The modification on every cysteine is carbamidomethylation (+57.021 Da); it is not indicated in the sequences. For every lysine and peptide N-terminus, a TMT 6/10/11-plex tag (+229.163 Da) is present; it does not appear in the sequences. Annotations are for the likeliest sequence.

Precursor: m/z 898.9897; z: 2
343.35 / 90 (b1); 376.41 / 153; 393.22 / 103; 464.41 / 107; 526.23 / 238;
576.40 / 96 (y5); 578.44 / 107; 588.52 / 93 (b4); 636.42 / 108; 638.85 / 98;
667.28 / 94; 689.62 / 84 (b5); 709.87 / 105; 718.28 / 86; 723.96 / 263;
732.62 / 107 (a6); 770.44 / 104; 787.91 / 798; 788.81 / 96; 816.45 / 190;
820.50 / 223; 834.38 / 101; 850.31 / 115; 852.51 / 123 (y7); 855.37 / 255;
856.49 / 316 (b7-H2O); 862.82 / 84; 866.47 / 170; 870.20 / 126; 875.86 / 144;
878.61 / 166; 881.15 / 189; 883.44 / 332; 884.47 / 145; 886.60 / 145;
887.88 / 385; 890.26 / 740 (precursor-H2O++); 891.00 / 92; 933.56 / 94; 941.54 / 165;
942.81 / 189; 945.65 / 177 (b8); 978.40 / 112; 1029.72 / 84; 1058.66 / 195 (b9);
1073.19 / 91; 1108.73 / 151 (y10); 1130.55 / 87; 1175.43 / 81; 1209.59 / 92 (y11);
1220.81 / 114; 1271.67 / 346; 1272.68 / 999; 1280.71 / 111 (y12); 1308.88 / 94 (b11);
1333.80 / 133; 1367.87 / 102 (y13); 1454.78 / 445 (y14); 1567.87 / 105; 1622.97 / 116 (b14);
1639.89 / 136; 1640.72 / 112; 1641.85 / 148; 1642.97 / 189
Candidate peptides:
1. LSSATANALYSSNLR, 0.99
Formula: C74[13C]4H130N21[15N]O26 | Theoretical neutral mass: 1795.9631 Da | Matched intensity: 27% | Bond coverage: 10 of 14 | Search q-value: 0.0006 | Source protein: Protein FAM83H (FAM83H, Q6ZRV2) | Taxon: Homo sapiens | Stretches of unproven order: A6-A8, S12-L14

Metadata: Sample species: Homo sapiens. enzyme=trypsin. Setup: Orbitrap Fusion Lumos, CID. Fragment m/z values are accurate only to about 0.5.